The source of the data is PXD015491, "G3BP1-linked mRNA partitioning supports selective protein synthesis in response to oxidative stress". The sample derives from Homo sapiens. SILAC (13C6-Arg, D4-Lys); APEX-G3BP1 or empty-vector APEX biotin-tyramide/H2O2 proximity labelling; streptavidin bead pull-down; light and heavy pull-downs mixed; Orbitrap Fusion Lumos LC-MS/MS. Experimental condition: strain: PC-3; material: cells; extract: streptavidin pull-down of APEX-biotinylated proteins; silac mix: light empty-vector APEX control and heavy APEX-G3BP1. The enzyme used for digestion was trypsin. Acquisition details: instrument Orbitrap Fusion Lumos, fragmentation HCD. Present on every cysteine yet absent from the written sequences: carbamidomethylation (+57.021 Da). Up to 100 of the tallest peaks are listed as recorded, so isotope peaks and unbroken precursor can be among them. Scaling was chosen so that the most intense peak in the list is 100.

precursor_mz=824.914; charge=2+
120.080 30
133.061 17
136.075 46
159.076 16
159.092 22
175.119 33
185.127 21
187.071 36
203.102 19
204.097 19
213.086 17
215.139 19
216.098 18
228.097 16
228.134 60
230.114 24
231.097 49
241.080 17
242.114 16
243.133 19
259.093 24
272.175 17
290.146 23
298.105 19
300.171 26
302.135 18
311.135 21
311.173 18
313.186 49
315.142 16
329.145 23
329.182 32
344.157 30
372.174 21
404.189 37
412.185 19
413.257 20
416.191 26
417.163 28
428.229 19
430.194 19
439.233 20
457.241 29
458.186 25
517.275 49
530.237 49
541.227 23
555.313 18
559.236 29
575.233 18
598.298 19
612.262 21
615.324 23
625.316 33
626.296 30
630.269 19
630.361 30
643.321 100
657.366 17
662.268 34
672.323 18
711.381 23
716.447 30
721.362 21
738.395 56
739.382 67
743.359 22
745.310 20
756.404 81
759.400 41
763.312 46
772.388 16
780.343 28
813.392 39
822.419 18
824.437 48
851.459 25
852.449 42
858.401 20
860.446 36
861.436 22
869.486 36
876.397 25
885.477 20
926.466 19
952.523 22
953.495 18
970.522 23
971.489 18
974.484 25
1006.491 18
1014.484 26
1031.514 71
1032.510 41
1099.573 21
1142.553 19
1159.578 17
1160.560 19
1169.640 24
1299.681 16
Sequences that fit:
* INTQWLLTSGTTEAN | very strong, 99%
Formula: C71H113N19O26 | Matched intensity: 37% | Backbone bonds with an ion: 8 of 14 | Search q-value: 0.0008 | Organism: Streptomyces avidinii | Precursor neutral mass: 1647.813 Da | Specificity: one end was not made by the enzyme | Order taken from the database: I1-N2, T8-E13
Assignments: 133.061 is y1 | 159.092 is imm W | 187.071 is y2-NH3 | 204.097 is y2 | 228.134 is b2 | 302.135 is int TEA | 311.173 is b3-H2O | 329.182 is b3 | 344.157 is int NTQ | 413.257 is int WLL | 416.191 is int TQW | 417.163 is y4-NH3 | 428.229 is int QWL | 439.233 is b4-H2O | 457.241 is b4 | 530.237 is int NTQW | 575.233 is y6-NH3 | 615.324 is a5 | 625.316 is b5-H2O | 626.296 is b5-NH3 | 643.321 is b5 | 662.268 is y7-NH3 | 738.395 is b6-H2O | 739.382 is b6-NH3 | 756.404 is b6 | 763.312 is y8-NH3 | 780.343 is y8 | 869.486 is b7 | 876.397 is y9-NH3 | 952.523 is b8-H2O